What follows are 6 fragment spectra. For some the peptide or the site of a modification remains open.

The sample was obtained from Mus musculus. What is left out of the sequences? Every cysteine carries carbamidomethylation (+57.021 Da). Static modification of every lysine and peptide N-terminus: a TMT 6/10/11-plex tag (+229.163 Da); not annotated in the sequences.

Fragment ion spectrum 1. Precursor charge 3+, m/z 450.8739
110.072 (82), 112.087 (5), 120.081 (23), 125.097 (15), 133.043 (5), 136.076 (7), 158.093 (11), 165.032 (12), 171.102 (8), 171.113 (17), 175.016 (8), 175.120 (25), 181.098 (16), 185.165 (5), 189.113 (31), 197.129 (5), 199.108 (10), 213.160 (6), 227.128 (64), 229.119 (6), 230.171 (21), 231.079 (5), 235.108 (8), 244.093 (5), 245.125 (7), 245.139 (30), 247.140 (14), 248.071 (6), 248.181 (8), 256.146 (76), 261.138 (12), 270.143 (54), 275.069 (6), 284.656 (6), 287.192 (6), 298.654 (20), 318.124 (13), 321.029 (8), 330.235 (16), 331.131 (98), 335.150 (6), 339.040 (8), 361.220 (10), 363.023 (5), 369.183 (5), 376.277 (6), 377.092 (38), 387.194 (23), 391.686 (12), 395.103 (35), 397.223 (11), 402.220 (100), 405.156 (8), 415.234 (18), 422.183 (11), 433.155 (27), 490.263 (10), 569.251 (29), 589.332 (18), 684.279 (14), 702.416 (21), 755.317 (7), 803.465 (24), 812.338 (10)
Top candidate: GDHGAN[Deamidated]FSCR
Reliability: 99%
Calculated monoisotopic mass: 1349.5985 Da | Taxon: Mus musculus
Marked peaks:
110.072 82 Imm-H
112.087 5 Imm-R-NH3
120.081 23 Imm-F
125.097 15 none
133.043 5 Imm-C(cam)
136.076 7 none
158.093 11 y1-NH3
165.032 12 none
171.102 8 none
171.113 17 none
175.016 8 none
175.120 25 y1
181.098 16 none
185.165 5 none
189.113 31 none
197.129 5 none
199.108 10 none
213.160 6 none
227.128 64 none
229.119 6 none
230.171 21 tag ion
231.079 5 none
235.108 8 none
244.093 5 int(GAN[Deamidated])
245.125 7 none
245.139 30 none
247.140 14 none
248.071 6 none
248.181 8 none
256.146 76 none
261.138 12 b3-H2O²⁺
270.143 54 b3²⁺
275.069 6 none
284.656 6 none
287.192 6 b1
298.654 20 b4²⁺
318.124 13 y2-NH3
321.029 8 none
330.235 16 none
331.131 98 none
335.150 6 y2
339.040 8 none
361.220 10 none
363.023 5 none
369.183 5 none
376.277 6 none
377.092 38 none
387.194 23 none
391.686 12 b6²⁺
395.103 35 none
397.223 11 none
402.220 100 b2
405.156 8 y3-NH3
415.234 18 none
422.183 11 y3
433.155 27 none
490.263 10 none
569.251 29 y4
589.332 18 none
684.279 14 y5
702.416 21 none
755.317 7 y6
803.465 24 none
812.338 10 y7

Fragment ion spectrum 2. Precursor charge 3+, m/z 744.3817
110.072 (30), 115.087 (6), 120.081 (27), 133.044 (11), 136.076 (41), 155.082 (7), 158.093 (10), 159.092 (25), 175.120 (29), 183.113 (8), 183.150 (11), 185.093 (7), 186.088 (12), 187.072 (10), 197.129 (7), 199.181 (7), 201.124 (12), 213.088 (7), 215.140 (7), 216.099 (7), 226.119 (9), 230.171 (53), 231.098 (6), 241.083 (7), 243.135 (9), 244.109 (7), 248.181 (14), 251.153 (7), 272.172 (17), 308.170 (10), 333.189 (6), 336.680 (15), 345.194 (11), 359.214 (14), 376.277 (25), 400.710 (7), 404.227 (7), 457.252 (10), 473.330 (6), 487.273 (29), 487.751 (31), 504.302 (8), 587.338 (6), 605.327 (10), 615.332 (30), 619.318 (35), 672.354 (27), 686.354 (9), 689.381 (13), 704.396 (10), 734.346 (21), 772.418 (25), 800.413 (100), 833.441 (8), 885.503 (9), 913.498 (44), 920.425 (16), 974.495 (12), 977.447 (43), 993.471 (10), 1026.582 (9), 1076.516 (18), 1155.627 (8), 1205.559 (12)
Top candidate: EQQGQLLEVGWN[Deamidated]NTASAR
Reliability: 98%
Calculated monoisotopic mass: 2230.1181 Da | Taxon: Mus musculus
Marked peaks:
110.072 30 none
115.087 6 none
120.081 27 none
133.044 11 none
136.076 41 none
155.082 7 none
158.093 10 y1-NH3
159.092 25 Imm-W
175.120 29 y1
183.113 8 none
183.150 11 none
185.093 7 none
186.088 12 int(QG)
187.072 10 none
197.129 7 none
199.181 7 none
201.124 12 none
213.088 7 none
215.140 7 int(LE-CO)
216.099 7 int(NT)
226.119 9 none
230.171 53 tag ion
231.098 6 none
241.083 7 none
243.135 9 int(LE)
244.109 7 int(GW)
248.181 14 none
251.153 7 none
272.172 17 none
308.170 10 none
333.189 6 y3
336.680 15 none
345.194 11 none
359.214 14 b1
376.277 25 none
400.710 7 none
404.227 7 y4
457.252 10 none
473.330 6 none
487.273 29 b2
487.751 31 none
504.302 8 none
587.338 6 a3
605.327 10 none
615.332 30 b3
619.318 35 y6
672.354 27 b4
686.354 9 none
689.381 13 none
704.396 10 none
734.346 21 y7
772.418 25 a5
800.413 100 b5
833.441 8 none
885.503 9 a6
913.498 44 b6
920.425 16 y8
974.495 12 none
977.447 43 y9
993.471 10 none
1026.582 9 b7
1076.516 18 y10
1155.627 8 b8
1205.559 12 y11

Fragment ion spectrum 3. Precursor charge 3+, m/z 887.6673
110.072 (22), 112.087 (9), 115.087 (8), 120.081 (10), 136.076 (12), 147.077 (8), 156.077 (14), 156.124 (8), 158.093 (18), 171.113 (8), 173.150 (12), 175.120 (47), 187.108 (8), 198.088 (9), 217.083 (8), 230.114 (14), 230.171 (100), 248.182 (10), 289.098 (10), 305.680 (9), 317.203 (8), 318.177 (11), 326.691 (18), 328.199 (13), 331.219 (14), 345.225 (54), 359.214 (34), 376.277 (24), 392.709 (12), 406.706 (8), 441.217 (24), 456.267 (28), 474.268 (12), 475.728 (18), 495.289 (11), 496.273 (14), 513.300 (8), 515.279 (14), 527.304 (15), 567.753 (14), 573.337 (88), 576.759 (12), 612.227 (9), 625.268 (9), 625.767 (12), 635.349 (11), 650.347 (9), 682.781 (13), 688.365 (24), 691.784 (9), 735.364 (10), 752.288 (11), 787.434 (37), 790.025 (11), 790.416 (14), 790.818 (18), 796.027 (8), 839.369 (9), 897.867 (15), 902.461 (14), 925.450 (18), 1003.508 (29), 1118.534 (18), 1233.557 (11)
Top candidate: EHRCS[Phospho]S[Phospho]S[Phospho]DDDTDVDVEGLR
Reliability: 99%
Calculated monoisotopic mass: 2659.9703 Da | Taxon: Mus musculus
Marked peaks:
110.072 22 Imm-H
112.087 9 Imm-R-NH3
115.087 8 none
120.081 10 none
136.076 12 none
147.077 8 none
156.077 14 none
156.124 8 none
158.093 18 y1-NH3
171.113 8 int(GL)
173.150 12 none
175.120 47 y1
187.108 8 none
198.088 9 none
217.083 8 int(DT)
230.114 14 none
230.171 100 tag ion
248.182 10 none
289.098 10 none
305.680 9 none
317.203 8 none
318.177 11 b3-NH3²⁺
326.691 18 b3²⁺
328.199 13 y3-NH3
331.219 14 a1
345.225 54 y3
359.214 34 b1
376.277 24 none
392.709 12 none
406.706 8 b4²⁺
441.217 24 b5-H3PO4²⁺
456.267 28 none
474.268 12 y4
475.728 18 none
495.289 11 none
496.273 14 b2
513.300 8 none
515.279 14 none
527.304 15 none
567.753 14 none
573.337 88 y5
576.759 12 none
612.227 9 none
625.268 9 none
625.767 12 none
635.349 11 b3-NH3
650.347 9 none
682.781 13 none
688.365 24 y6
691.784 9 none
735.364 10 none
752.288 11 none
787.434 37 y7
790.025 11 none
790.416 14 none
790.818 18 none
796.027 8 none
839.369 9 none
897.867 15 none
902.461 14 y8
925.450 18 none
1003.508 29 y9
1118.534 18 y10
1233.557 11 y11

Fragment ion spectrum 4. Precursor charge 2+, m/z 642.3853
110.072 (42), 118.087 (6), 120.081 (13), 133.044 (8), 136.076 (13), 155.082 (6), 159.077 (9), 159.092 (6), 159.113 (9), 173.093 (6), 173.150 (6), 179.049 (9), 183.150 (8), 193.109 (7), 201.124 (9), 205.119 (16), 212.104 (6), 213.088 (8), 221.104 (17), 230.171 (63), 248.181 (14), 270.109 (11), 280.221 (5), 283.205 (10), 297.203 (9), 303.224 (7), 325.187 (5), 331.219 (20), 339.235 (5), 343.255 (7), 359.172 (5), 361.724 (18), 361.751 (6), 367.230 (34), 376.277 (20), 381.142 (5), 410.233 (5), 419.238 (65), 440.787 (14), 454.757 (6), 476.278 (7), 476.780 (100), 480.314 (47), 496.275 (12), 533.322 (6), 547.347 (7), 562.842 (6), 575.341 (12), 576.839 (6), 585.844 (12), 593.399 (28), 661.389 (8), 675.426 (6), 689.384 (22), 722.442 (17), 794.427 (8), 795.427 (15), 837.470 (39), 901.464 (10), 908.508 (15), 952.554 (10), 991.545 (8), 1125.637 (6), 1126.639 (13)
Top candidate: HIIEN[Deamidated]AK
Reliability: 45%
Other candidates: HLLEN[Deamidated]AK (45%)
I/L variants: identical fragment masses.
Marked peaks, assuming the first:
110.072 42 Imm-H
118.087 6 none
120.081 13 none
133.044 8 none
136.076 13 none
155.082 6 none
159.077 9 none
159.092 6 none
159.113 9 none
173.093 6 none
173.150 6 none
179.049 9 none
183.150 8 none
193.109 7 none
201.124 9 none
205.119 16 none
212.104 6 none
213.088 8 none
221.104 17 none
230.171 63 tag ion
248.181 14 none
270.109 11 none
280.221 5 none
283.205 10 none
297.203 9 none
303.224 7 none
325.187 5 none
331.219 20 none
339.235 5 a1
343.255 7 none
359.172 5 none
361.724 18 b4²⁺
361.751 6 none
367.230 34 b1
376.277 20 y1
381.142 5 none
410.233 5 b5-H2O²⁺
419.238 65 b5²⁺
440.787 14 none
454.757 6 b6²⁺
476.278 7 none
476.780 100 none
480.314 47 b2
496.275 12 none
533.322 6 none
547.347 7 none
562.842 6 none
575.341 12 none
576.839 6 none
585.844 12 none
593.399 28 b3
661.389 8 none
675.426 6 none
689.384 22 none
722.442 17 b4
794.427 8 none
795.427 15 none
837.470 39 b5
901.464 10 none
908.508 15 b6
952.554 10 none
991.545 8 none
1125.637 6 none
1126.639 13 none

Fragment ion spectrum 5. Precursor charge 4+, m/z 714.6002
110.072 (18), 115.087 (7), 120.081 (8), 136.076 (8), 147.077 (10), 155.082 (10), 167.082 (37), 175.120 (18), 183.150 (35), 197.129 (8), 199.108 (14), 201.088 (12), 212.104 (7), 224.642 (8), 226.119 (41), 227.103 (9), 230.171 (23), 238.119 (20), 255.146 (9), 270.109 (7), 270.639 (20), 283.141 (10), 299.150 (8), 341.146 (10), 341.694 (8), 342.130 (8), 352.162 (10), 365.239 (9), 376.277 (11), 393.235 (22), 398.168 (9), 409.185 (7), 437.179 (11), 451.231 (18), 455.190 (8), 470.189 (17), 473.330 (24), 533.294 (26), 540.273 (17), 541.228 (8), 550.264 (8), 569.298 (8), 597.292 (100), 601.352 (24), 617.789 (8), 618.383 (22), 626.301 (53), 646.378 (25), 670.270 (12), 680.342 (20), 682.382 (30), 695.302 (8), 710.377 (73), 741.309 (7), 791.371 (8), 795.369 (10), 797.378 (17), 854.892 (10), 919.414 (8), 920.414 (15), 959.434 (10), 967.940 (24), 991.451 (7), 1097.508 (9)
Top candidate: YM[Oxidation]GLPIPEDNLDHYRN[Deamidated]STVMSR isolated at M+1
Reliability: 99%
Calculated monoisotopic mass: 2853.3629 Da | Taxon: Mus musculus
Marked peaks:
110.072 18 Imm-H
115.087 7 none
120.081 8 none
136.076 8 Imm-Y
147.077 10 none
155.082 10 none
167.082 37 none
175.120 18 y1
183.150 35 none
197.129 8 none
199.108 14 int(PE-CO)
201.088 12 none
212.104 7 none
224.642 8 none
226.119 41 none
227.103 9 int(PE)
230.171 23 tag ion
238.119 20 y4-NH3²⁺
255.146 9 none
270.109 7 none
270.639 20 none
283.141 10 none
299.150 8 none
341.146 10 none
341.694 8 none
342.130 8 int(PED)
352.162 10 none
365.239 9 a1
376.277 11 none
393.235 22 b1
398.168 9 none
409.185 7 none
437.179 11 none
451.231 18 none
455.190 8 none
470.189 17 none
473.330 24 none
533.294 26 b3-CH4SO
540.273 17 b2
541.228 8 none
550.264 8 none
569.298 8 a3
597.292 100 b3
601.352 24 none
617.789 8 y10-NH3²⁺
618.383 22 none
626.301 53 y10²⁺
646.378 25 b4-CH4SO
670.270 12 none
680.342 20 y6
682.382 30 a4
695.302 8 none
710.377 73 b4
741.309 7 none
791.371 8 none
795.369 10 y7
797.378 17 y13²⁺
854.892 10 y14²⁺
919.414 8 y15²⁺
920.414 15 none
959.434 10 y16-NH3²⁺
967.940 24 y16²⁺
991.451 7 none
1097.508 9 y9-NH3

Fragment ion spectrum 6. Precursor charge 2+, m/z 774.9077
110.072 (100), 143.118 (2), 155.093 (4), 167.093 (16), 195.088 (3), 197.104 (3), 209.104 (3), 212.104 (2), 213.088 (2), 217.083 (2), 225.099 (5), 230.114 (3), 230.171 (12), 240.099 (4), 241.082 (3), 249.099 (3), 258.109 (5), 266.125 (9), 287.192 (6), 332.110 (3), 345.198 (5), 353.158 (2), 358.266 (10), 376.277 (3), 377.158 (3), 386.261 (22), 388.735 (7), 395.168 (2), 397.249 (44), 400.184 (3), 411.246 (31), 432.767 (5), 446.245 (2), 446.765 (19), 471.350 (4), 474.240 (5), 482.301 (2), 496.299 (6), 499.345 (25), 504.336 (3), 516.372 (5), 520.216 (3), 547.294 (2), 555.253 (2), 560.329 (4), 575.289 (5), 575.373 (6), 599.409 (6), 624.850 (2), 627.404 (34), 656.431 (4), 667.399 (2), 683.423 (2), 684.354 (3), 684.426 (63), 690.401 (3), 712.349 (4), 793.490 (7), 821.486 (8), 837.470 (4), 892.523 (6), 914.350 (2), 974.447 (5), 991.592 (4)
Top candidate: N[Deamidated]ETHFDAGAK
Reliability: 99%
Calculated monoisotopic mass: 1547.7986 Da | Taxon: Mus musculus
Marked peaks:
110.072 100 Imm-H
143.118 2 none
155.093 4 none
167.093 16 none
195.088 3 none
197.104 3 none
209.104 3 none
212.104 2 none
213.088 2 none
217.083 2 none
225.099 5 none
230.114 3 none
230.171 12 tag ion
240.099 4 none
241.082 3 none
249.099 3 none
258.109 5 none
266.125 9 none
287.192 6 none
332.110 3 none
345.198 5 b1
353.158 2 none
358.266 10 y1-H2O
376.277 3 y1
377.158 3 none
386.261 22 none
388.735 7 none
395.168 2 none
397.249 44 none
400.184 3 none
411.246 31 none
432.767 5 none
446.245 2 a2
446.765 19 none
471.350 4 none
474.240 5 b2
482.301 2 none
496.299 6 none
499.345 25 none
504.336 3 y3
516.372 5 none
520.216 3 none
547.294 2 a3
555.253 2 none
560.329 4 none
575.289 5 b3
575.373 6 y4
599.409 6 none
624.850 2 none
627.404 34 none
656.431 4 none
667.399 2 none
683.423 2 none
684.354 3 a4
684.426 63 none
690.401 3 y5
712.349 4 b4
793.490 7 none
821.486 8 none
837.470 4 y6
892.523 6 none
914.350 2 none
974.447 5 b6
991.592 4 none